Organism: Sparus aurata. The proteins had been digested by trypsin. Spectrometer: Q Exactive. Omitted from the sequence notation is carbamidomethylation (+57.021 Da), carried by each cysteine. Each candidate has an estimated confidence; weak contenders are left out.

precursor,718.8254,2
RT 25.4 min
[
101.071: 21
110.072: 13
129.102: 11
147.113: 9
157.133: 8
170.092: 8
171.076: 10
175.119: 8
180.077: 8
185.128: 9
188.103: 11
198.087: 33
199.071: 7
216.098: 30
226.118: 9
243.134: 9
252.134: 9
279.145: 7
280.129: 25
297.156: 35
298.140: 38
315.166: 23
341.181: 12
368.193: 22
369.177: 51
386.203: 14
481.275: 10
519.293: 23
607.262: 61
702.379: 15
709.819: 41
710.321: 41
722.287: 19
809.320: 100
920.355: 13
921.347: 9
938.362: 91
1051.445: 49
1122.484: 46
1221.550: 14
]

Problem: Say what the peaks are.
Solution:
809.320 → y8
938.362 → y9
607.262 → y6
369.177 → b4-NH3
1051.445 → y10
1122.484 → y11
710.321 → parent-H2O++ 13C
709.819 → parent-H2O++
298.140 → b3-NH3
297.156 → b3-H2O
198.087 → b2-H2O
216.098 → b2
315.166 → b3
368.193 → b4-H2O
101.071 → a1
722.287 → y7
386.203 → b4
1221.550 → y12
920.355 → y9-H2O
188.103 → a2
481.275 → b5-H2O
185.128 → AL internal
243.134 → LE internal
157.133 → AL-CO internal
175.119 → y1
199.071 → b2-NH3

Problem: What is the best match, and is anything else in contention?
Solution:
1. QSVALESDGGCGTR, near certain

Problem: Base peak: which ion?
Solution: Peak at m/z 809.320, assigned y8: the last 8 residues (SDGGCGTR), charge 1+.

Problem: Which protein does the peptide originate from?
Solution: Phosphatidylcholine transfer protein (PCTP, A0A671X597), residues 153 to 166.

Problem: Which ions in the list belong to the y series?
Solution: y1, y6, y7, y8, y9, y10, y11 and y12.

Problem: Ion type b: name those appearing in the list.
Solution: b2, b3 and b4.